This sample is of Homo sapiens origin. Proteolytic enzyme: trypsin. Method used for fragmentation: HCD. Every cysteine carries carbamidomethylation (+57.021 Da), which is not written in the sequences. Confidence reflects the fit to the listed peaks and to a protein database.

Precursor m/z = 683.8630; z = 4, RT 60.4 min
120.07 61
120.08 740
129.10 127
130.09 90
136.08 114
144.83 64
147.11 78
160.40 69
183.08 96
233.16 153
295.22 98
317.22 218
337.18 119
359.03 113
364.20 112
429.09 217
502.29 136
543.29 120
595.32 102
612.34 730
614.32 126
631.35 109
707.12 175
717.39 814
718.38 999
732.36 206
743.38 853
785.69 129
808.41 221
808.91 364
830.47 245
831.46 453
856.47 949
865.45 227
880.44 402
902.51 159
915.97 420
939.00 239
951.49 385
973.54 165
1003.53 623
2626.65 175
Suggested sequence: KAQANVMLFLEEKEQAALSQAN[+0.9840]GIK, 60%; alternatively KAQANVMLFLEEKEQAALSQ[+0.9840]ANGIK, 35%
These differ only in where the modification sits.
Labelled peaks, assuming the first:
m/z 120.08: Imm-F
m/z 129.10: y1-H2O
m/z 130.09: y1-NH3
m/z 147.11: y1
m/z 317.22: y3
m/z 595.32: b6-NH3
m/z 612.34: b6
m/z 614.32: y6-NH3
m/z 631.35: y6
m/z 718.38: y7
m/z 743.38: b7
m/z 808.91: y15^2+
m/z 831.46: y8
m/z 856.47: b8
m/z 865.45: y16^2+
m/z 880.44: b15^2+
m/z 902.51: y9
m/z 915.97: b16^2+
m/z 939.00: y17^2+
m/z 951.49: b17^2+
m/z 973.54: y10
m/z 1003.53: b9